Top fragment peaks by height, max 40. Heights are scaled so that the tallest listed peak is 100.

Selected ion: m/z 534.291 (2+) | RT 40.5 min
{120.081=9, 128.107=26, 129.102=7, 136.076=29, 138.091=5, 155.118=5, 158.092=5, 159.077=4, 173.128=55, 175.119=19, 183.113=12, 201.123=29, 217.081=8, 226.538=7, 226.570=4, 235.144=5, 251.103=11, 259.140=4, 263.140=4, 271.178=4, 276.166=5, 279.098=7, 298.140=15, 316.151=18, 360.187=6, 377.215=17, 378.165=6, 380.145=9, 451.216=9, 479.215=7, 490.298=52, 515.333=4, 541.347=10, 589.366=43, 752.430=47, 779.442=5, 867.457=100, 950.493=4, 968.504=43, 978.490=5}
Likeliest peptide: VTDYVITTR, 99%
Molecular formula: C47H78N12O16 | Monoisotopic mass: 1066.5659 Da | Intensity explained: 85% | Bonds covered: 8 of 8 | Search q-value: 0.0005 | Organism: Fervidobacterium changbaicum | Neutral mass: 1066.567 Da
Marked peaks: immonium Y 136.076, y1-17 158.092, a2 173.128, y1 175.119, b2-18 183.113, b2 201.123, TD internal 217.081, YV-28 internal 235.144, DY-28 internal 251.103, y2-17 259.140, YV internal 263.140, y2 276.166, DY internal 279.098, b3-18 298.140, b3 316.151, y3-17 360.187, y3 377.215, DYV internal 378.165, TDY internal 380.145, a4 451.216, b4 479.215, y4 490.298, y5 589.366, y6 752.430, y7 867.457, y8-18 950.493, y8 968.504

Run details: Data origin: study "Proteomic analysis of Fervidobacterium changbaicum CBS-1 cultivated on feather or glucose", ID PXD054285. The specimen is from Fervidobacterium changbaicum. Enzyme used for proteolysis: trypsin. Analysis was carried out on Orbitrap Exploris 480.